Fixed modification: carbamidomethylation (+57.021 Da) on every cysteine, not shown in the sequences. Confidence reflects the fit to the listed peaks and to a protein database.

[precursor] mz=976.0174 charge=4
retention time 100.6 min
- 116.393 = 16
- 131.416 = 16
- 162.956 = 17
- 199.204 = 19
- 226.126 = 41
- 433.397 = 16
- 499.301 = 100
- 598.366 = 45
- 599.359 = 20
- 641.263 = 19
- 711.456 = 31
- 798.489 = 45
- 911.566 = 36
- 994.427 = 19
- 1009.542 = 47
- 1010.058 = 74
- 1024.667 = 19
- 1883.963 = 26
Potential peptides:
  GELLHSLEGFLDCSLVLPPTDAPSEQALLSLVPVQR - tentative, 60%
  anything else - tentative, 40%
Measured neutral mass: 3900.040 Da
Marked peaks:
499.301	y4
598.366	y5
711.456	y6
798.489	y7
911.566	y8
1009.542	y19 2+
1024.667	y9
1883.963	b17

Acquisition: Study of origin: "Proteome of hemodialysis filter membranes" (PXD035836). This one is from Homo sapiens. Proteolytic enzyme: trypsin. Peptides were fragmented with HCD.